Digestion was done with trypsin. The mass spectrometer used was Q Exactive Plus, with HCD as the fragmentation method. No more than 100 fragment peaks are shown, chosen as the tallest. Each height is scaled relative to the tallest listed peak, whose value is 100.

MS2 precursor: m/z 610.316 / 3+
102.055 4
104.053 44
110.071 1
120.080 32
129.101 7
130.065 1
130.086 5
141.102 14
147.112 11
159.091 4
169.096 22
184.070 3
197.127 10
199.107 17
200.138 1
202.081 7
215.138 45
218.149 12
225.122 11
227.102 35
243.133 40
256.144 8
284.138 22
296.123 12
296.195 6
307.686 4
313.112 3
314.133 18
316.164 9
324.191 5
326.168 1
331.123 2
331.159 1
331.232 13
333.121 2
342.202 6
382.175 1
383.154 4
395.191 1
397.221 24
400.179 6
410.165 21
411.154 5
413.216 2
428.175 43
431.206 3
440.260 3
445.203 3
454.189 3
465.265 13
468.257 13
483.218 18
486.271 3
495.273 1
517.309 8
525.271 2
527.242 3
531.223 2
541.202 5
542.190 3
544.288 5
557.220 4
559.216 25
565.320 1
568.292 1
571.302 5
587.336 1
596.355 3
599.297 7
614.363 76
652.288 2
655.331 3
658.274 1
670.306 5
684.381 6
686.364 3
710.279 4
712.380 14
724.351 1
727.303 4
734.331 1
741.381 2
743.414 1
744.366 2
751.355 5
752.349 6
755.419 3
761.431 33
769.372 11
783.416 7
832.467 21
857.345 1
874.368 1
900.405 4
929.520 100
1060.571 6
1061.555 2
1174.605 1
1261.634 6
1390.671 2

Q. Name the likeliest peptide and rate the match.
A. ELVPESNMPAFPWLAK
Probability: 0.99

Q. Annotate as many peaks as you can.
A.
ion	m/z
y8	929.520
y5	614.363
a2	215.138
Imm-M	104.053
internal PESN	428.175
b2	243.133
internal PE	227.102
y6	761.431
Imm-F	120.080
internal PESNM	559.216
internal PWL	397.221
internal PW	284.138
internal PA	169.096
y7	832.467
internal PES	314.133
internal PE-CO	199.107
internal PAFPWL	712.380
internal PA-CO	141.102
y8++	465.265
y3	331.232
internal PWLA	468.257
y2	218.149
internal PES-H2O	296.123
y1	147.112
b7	769.372
b2-H2O	225.122
internal VP	197.127
internal PAF	316.164
internal PW-CO	256.144
y4	517.309
internal PAFPW	599.297
y1-H2O	129.101
internal SN	202.081
b3	342.202
b7-NH3	752.349
y9	1060.571
y11	1261.634
internal FPWL	544.288
b7-H2O	751.355
b3-H2O	324.191
y1-NH3	130.086
b8	900.405
Imm-W	159.091
a1	102.055
y5++	307.686
internal ESN-H2O	313.112
internal SN-H2O	184.070
internal FPW	431.206
b6	655.331
y13++	744.366
internal SNM	333.121
internal ESN	331.123
y12	1390.671
internal PAFP	413.216
internal VPE	326.168
b5	568.292
y10	1174.605
y2-H2O	200.138